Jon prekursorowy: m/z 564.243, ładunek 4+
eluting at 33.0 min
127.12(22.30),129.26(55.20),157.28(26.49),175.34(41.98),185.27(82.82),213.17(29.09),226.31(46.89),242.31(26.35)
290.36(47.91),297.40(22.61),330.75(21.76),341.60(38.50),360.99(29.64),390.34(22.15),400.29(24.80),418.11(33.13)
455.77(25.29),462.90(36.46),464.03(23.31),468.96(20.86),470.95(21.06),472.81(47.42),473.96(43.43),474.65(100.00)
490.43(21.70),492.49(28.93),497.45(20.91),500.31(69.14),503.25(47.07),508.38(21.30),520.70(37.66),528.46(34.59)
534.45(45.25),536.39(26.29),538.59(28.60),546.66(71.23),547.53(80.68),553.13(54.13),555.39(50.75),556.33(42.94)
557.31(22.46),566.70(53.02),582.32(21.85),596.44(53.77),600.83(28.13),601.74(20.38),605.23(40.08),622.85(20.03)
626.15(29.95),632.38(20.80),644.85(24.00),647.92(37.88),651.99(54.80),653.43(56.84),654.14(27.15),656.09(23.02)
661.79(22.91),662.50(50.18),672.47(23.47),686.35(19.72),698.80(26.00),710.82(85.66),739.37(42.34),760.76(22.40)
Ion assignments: none made
Candidate peptides: no peptide assigned

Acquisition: Material from Mus musculus was analysed. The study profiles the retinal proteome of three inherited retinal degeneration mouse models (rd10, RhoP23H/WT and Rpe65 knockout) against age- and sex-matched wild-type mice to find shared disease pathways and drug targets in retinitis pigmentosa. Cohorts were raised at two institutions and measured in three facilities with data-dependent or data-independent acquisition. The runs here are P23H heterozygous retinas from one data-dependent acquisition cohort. Sample conditions: material: retina; genotype: RhoP23H/WT heterozygous; health: retinitis pigmentosa model (autosomal dominant). Cleaved with trypsin. Mass spectrometer Orbitrap Fusion Lumos, fragmentation HCD. Low-resolution MS/MS; allow 0.5 m/z on fragment masses.